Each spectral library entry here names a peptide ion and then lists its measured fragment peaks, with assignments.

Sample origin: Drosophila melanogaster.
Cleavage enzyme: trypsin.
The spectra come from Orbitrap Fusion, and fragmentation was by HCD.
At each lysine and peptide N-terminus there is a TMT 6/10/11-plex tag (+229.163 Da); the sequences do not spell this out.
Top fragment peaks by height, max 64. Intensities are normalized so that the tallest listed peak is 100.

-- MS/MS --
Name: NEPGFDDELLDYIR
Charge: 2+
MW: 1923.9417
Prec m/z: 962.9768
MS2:
451.265 / 100 y3
473.254 / 83 b2
445.260 / 63 a2
344.212 / 62 b1
230.170 / 53 intact tag
1453.700 / 44 y12 isotope
175.119 / 41 y1
921.502 / 35 y7
1452.697 / 30 y12
1036.529 / 28 y8
1133.492 / 24 b8
1004.450 / 23 b7
316.217 / 19 a1
889.424 / 18 b6
792.460 / 16 y6
136.075 / 13 Y immonium
1475.690 / 12 b11 isotope
1768.821 / 12
249.159 / 11
532.202 / 11 internal PGFDD
627.328 / 11 b4
566.292 / 11 y4
954.966 / 10 p-17^2+ isotope
1474.687 / 10 b11
271.176 / 10 y2-17
417.176 / 10 internal PGFD
1767.820 / 9
774.396 / 8 b5
1247.579 / 8 b9 isotope
1246.576 / 8 b9
1002.440 / 7
661.245 / 7 internal PGFDDE
288.202 / 7 y2
1356.647 / 7 y11 isotope
434.239 / 7 y3-17
746.402 / 6 a5
679.376 / 6 y5
954.468 / 6 p-17^2+
643.234 / 6
158.092 / 6 y1-17
549.265 / 6 y4-17
1355.645 / 5 y11
570.307 / 5 b3
188.159 / 5
245.076 / 5 internal DE
392.181 / 5 internal LDY
774.330 / 5
1152.558 / 5 y9 isotope
903.492 / 5 y7-18
1151.557 / 4 y9
120.081 / 4 F immonium
176.159 / 4
376.275 / 4
279.097 / 4 internal DY
360.103 / 4 internal DDE
173.149 / 4
186.153 / 4
342.201 / 4 internal LLD
247.196 / 4
1696.784 / 4
1564.731 / 4
746.335 / 4
1105.497 / 4 a8
1582.742 / 4
How sure: 99%

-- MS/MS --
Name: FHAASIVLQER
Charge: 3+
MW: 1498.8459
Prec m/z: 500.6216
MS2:
257.652 / 100 b2^2+
514.296 / 86 b2
243.654 / 85
644.371 / 70 y5
545.303 / 62 y4
363.199 / 56 b5-18^2+
293.170 / 53 b3^2+
377.237 / 46 b1
844.486 / 43 y7
328.688 / 29 b4^2+
175.119 / 27 y1
230.170 / 27 intact tag
372.204 / 25 b5^2+
585.333 / 22 b3
432.219 / 20 y3
743.402 / 20 b5
725.391 / 19 b5-18
915.524 / 19 y8
757.455 / 17 y6
486.301 / 16 a2
656.370 / 15 b4
349.243 / 12 a1
279.173 / 10
415.192 / 10 y3-17
376.274 / 9
173.128 / 9 internal SI-28
397.182 / 8
358.207 / 7
242.149 / 7 internal LQ
158.092 / 7 y1-17
185.164 / 7 internal IV-28
304.160 / 6 y2
528.276 / 6 y4-17
287.134 / 6 y2-17
405.743 / 6
201.123 / 6 internal SI
398.166 / 6
300.191 / 5 internal SIV
269.124 / 5
213.159 / 5 internal IV
314.691 / 5
557.338 / 4 a3
414.749 / 4
212.102 / 4 internal AAS-18
627.343 / 4 y5-17
248.180 / 4
715.406 / 4 a5
511.250 / 4
120.081 / 4 F immonium
254.149 / 4
258.108 / 3 internal QE
986.562 / 3 y9
341.217 / 3 internal VLQ
230.113 / 3 internal AAS
838.475 / 3 b6-18
414.208 / 3 y3-18
380.155 / 3
826.475 / 3 y7-18
159.076 / 3 internal AS
856.485 / 3 b6
371.191 / 2 internal LQE
473.328 / 2
394.174 / 2
510.265 / 2
How sure: 99%

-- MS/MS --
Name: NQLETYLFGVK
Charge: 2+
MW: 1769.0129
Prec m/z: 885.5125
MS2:
230.169 / 100 intact tag
376.274 / 67 y1
472.270 / 54 b2
532.364 / 53 y3
714.396 / 51 b4
679.432 / 49 y4
978.507 / 45 b6
815.444 / 39 b5
344.212 / 38 b1
1091.589 / 34 b7
585.354 / 32 b3
792.516 / 28 y5
1056.626 / 21 y7
444.275 / 20 a2
950.512 / 17 a6
1612.888 / 17
475.342 / 17 y2
1238.657 / 16 b8
1185.667 / 16 y8
955.578 / 15 y6
960.496 / 15 b6-18
877.000 / 15 p-17^2+
1295.677 / 13 b9
557.359 / 12 a3
686.401 / 11 a4
361.238 / 11
797.432 / 10 b5-18
1298.753 / 10 y9
316.217 / 9 a1
1394.746 / 9 b10
188.159 / 8
505.317 / 7
787.449 / 7 a5
176.159 / 7
771.417 / 7
1611.891 / 7
300.154 / 7
1063.593 / 6 a7
136.075 / 6 Y immonium
279.096 / 6
229.118 / 6
876.506 / 5 p-18^2+
604.384 / 5
934.482 / 5
426.132 / 5
1210.665 / 5 a8
120.081 / 5 F immonium
1594.876 / 4
1540.849 / 4
247.196 / 4
248.180 / 4
393.110 / 4
343.253 / 4
1228.697 / 4
345.196 / 4
186.152 / 3
229.166 / 3
175.156 / 3
540.333 / 3
697.371 / 3 b4-17
1427.810 / 3
445.259 / 3
1074.562 / 3 b7-17
1167.657 / 3 y8-18
How sure: 99%

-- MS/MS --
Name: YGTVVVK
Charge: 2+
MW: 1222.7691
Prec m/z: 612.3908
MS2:
230.170 / 100 intact tag
376.275 / 49 y1
1066.653 / 37
749.438 / 30 b5
650.370 / 29 b4
475.343 / 27 y2
574.411 / 23 y3
1068.658 / 23
831.549 / 22 y6
551.301 / 21 b3
1065.650 / 20
848.507 / 16 b6
393.233 / 16 b1
994.616 / 12
248.180 / 12
439.286 / 11
365.238 / 11 a1
317.201 / 11
907.543 / 10
175.119 / 10
622.375 / 9 a4
673.480 / 9 y4
188.159 / 8
450.254 / 8 b2
513.797 / 7
453.282 / 7
589.361 / 7
289.207 / 6
176.159 / 6
1068.607 / 6
562.375 / 6
774.526 / 6 y5
562.829 / 6
523.307 / 6 a3
489.303 / 5
1065.597 / 5
152.082 / 5
721.442 / 5 a5
474.804 / 4
1067.604 / 4
186.153 / 4
590.379 / 4
488.802 / 4
866.519 / 4
603.386 / 4 p-18^2+
180.076 / 4
581.313 / 4
173.149 / 4
288.202 / 3
379.749 / 3
507.276 / 3
1044.601 / 3
345.196 / 3
136.076 / 3 Y immonium
709.444 / 3
273.212 / 3
357.066 / 3
630.328 / 3
229.166 / 3
562.328 / 3
120.081 / 3
632.360 / 3 b4-18
175.156 / 3
530.320 / 3
How sure: 99%

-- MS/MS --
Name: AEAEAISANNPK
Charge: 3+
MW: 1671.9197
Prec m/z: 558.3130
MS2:
701.367 / 100 b5
473.328 / 96 y2
630.329 / 74 b4
277.162 / 41
376.275 / 29 y1
230.170 / 20 intact tag
814.451 / 20 b6
501.287 / 16 b3
237.168 / 13 y2^2+
883.472 / 12 b7-18
430.249 / 11 b2
673.372 / 9 a5
587.371 / 8 y3
602.334 / 8 a4
901.483 / 8 b7
701.408 / 6 y4
254.150 / 5
684.388 / 5 y4-17
842.457 / 4 y6-17
859.484 / 4 y6
301.207 / 4 b1
786.456 / 4 a6
723.471 / 4
683.356 / 4 b5-18
212.066 / 4
351.186 / 4
712.382 / 4
451.244 / 3
183.113 / 3 internal IS-18
159.076 / 3 internal SA
442.239 / 3
229.093 / 3 internal NN
954.510 / 3 b8-18
370.135 / 3
1086.563 / 3 b9
334.184 / 3
473.295 / 3 a3
463.760 / 3
242.160 / 3
772.453 / 3 y5
273.119 / 3 internal SAN
184.072 / 3
283.103 / 2
598.339 / 2
186.087 / 2 internal AN
700.363 / 2
570.344 / 2 y3-17
315.668 / 2
393.233 / 2
472.325 / 2
386.259 / 2
755.425 / 2 y5-17
369.702 / 2
402.254 / 2 a2
316.199 / 2
201.123 / 2 internal IS
629.325 / 2
972.520 / 2 b8
273.212 / 2 a1
489.359 / 2
365.238 / 1
455.318 / 1 y2-18
569.361 / 1 y3-18
157.133 / 1
How sure: 99%